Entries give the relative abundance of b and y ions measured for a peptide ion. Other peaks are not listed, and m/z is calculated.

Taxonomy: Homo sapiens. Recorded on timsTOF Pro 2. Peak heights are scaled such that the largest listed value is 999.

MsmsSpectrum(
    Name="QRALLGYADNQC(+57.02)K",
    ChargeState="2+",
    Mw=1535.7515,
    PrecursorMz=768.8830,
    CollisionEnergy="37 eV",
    ions={307.143: (999, "y2"), 549.245: (735, "y4"), 582.372: (719, "b5"), 639.394: (479, "b6"), 664.272: (759, "y5"), 735.309: (206, "y6"), 898.372: (223, "y7"), 955.394: (528, "y8"), 988.521: (405, "b9"), 1068.478: (702, "y9"), 1181.562: (702, "y10"), 1230.623: (578, "b11"), 1252.599: (528, "y11")}
)

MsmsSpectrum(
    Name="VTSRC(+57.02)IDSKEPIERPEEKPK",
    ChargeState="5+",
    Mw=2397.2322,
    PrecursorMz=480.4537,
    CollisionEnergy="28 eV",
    ions={244.166: (496, "y2"), 372.261: (511, "y3"), 442.253: (999, "y7++"), 501.303: (886, "y4"), 506.775: (954, "y8++"), 563.317: (150, "y9++"), 588.788: (451, "b10++"), 611.843: (556, "y10++"), 676.364: (961, "y11++"), 727.398: (421, "y6"), 832.398: (188, "b7"), 883.500: (811, "y7"), 1012.542: (188, "y8")}
)

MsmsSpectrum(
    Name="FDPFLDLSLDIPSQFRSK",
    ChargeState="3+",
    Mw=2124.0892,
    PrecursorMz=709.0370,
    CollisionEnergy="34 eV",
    ions={425.233: (553, "y7++"), 481.775: (462, "y8++"), 507.224: (299, "b4"), 537.314: (326, "y4"), 620.308: (645, "b5"), 639.346: (382, "y11++"), 665.373: (382, "y5"), 735.335: (410, "b6"), 752.405: (486, "y6"), 753.402: (999, "y13++"), 809.944: (362, "y14++"), 848.419: (271, "b7"), 849.458: (660, "y7"), 883.478: (518, "y15++"), 932.004: (832, "y16++"), 935.451: (199, "b8"), 962.542: (330, "y8"), 989.518: (422, "y17++"), 1077.569: (287, "y9"), 1190.653: (302, "y10"), 1277.685: (163, "y11")}
)

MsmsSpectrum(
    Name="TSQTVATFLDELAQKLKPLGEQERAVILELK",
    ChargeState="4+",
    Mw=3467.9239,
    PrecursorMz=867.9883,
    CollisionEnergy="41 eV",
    ions={260.197: (902, "y2"), 317.146: (885, "b3"), 418.193: (719, "b4"), 471.311: (517, "y8++"), 517.262: (885, "b5"), 588.299: (762, "b6"), 689.346: (526, "b7"), 692.893: (666, "y12++"), 797.962: (999, "y14++"), 918.551: (798, "y16++"), 986.541: (973, "b18++"), 1082.147: (727, "y19++"), 1138.689: (955, "y20++"), 1317.266: (193, "y23++")}
)

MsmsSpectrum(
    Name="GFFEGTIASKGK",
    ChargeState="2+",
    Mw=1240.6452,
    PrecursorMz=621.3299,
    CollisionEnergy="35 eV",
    ions={332.229: (203, "y3"), 352.166: (218, "b3"), 419.261: (469, "y4"), 481.208: (193, "b4"), 490.298: (322, "y5"), 603.382: (186, "y6"), 639.277: (298, "b6"), 704.430: (657, "y7"), 752.361: (126, "b7"), 761.452: (910, "y8"), 890.494: (999, "y9"), 910.430: (114, "b9"), 1037.563: (558, "y10"), 1038.526: (107, "b10"), 1095.547: (181, "b11")}
)

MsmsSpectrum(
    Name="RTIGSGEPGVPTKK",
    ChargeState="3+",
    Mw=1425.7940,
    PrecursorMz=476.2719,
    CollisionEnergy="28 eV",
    ions={258.156: (77, "b2"), 275.208: (322, "y2"), 351.182: (330, "b7++"), 363.729: (999, "y7++"), 376.255: (235, "y3"), 428.220: (235, "b9++"), 428.250: (249, "y8++"), 428.262: (241, "b4"), 473.308: (393, "y4"), 477.754: (296, "b10++"), 515.294: (202, "b5"), 572.315: (328, "b6"), 572.377: (161, "y5"), 629.398: (283, "y6"), 701.358: (667, "b7"), 726.451: (420, "y7"), 855.432: (155, "b9"), 954.500: (155, "b10")}
)

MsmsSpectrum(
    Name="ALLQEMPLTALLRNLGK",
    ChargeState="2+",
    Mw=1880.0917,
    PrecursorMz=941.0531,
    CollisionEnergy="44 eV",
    ions={298.213: (656, "b3"), 431.261: (999, "y4"), 555.314: (554, "b5"), 587.362: (662, "y5"), 686.354: (421, "b6"), 813.531: (361, "y7"), 884.568: (343, "y8"), 1068.576: (229, "b10"), 1195.752: (217, "y11")}
)

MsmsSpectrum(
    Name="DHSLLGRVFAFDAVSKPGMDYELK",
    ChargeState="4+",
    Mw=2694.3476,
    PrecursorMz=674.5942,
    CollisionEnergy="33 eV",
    ions={340.125: (651, "b3"), 439.746: (979, "b8++"), 476.726: (999, "y8++"), 566.293: (542, "b5"), 622.333: (487, "b11++"), 669.342: (447, "y12++"), 679.846: (552, "b12++"), 715.365: (65, "b13++"), 798.370: (418, "y6"), 855.392: (586, "y7"), 952.444: (313, "y8"), 958.977: (497, "y17++"), 1167.571: (219, "y10"), 1429.722: (597, "b13")}
)